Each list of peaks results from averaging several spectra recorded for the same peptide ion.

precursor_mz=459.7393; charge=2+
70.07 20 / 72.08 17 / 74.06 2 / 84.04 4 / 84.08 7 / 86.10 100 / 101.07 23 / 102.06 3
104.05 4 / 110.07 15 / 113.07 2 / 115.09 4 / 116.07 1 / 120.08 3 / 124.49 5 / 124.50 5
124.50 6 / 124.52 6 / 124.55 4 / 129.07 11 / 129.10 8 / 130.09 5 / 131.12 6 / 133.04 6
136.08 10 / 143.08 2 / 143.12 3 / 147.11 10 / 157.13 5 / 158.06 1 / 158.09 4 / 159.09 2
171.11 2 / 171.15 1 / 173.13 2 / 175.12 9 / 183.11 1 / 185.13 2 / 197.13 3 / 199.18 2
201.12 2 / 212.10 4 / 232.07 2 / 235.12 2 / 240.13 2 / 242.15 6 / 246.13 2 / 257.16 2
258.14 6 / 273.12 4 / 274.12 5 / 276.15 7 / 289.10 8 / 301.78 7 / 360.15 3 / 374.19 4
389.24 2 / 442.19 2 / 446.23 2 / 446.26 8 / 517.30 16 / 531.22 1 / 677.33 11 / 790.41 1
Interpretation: GALC[+57.0215]AGIEK
Posterior probability: 99%
Formula: C38H67N11O13S
Intensity explained: 60%
Taxon: Escherichia coli
Order taken from the database: G1-A2
Fragment annotation:
86.10,imm L/I
101.07,a2
517.30,y5
677.33,y6
129.07,b2
147.11,y1
289.10,internal C[+57.0215]AG
129.10,y1-H2O
446.26,y4
84.08,imm K-NH3
276.15,y2
258.14,y2-H2O
133.04,imm C(cam)
242.15,b3
157.13,internal AL-CO
130.09,y1-NH3
274.12,internal LC[+57.0215]
84.04,imm E-H2O
143.12,internal GI-CO
102.06,imm E
232.07,internal C[+57.0215]A
389.24,y3
246.13,internal LC[+57.0215]-CO
185.13,internal AL
171.11,internal GI
790.41,y7

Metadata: Sample species: Escherichia coli. The spectra were recorded with HCD fragmentation.